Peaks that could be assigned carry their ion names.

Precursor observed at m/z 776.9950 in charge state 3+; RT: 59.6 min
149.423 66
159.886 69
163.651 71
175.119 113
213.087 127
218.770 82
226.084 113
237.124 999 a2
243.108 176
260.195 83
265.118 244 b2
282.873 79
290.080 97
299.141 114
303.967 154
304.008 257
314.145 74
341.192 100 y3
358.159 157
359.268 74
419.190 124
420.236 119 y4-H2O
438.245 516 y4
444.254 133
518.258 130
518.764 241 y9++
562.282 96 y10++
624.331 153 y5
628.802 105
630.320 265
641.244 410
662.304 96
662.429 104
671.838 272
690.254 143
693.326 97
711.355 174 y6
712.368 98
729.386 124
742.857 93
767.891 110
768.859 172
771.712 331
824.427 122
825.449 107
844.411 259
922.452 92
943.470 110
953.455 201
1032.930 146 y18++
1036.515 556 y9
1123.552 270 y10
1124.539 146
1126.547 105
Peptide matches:
1) TYSEC[Carbamidomethyl]EDGTYSPDISWPHGK (prob. 90%)
Modifications: carbamidomethylation on C5 | Calculated monoisotopic mass: 2327.9641 Da | Error: -0.4 ppm | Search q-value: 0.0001 | From protein: Phosphatidylserine synthase 1 (PTDSS1, Q2KHY9) | Protein positions: 415-434 | Precursor neutral mass: 2327.963 Da

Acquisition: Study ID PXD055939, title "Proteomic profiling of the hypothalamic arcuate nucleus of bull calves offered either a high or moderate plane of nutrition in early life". The sample was prepared from Bos taurus. Sample conditions: material: hypothalamic arcuate nucleus. Proteins were cut into peptides with trypsin. The fragmentation method was HCD, and the measurements were made on Q Exactive HF.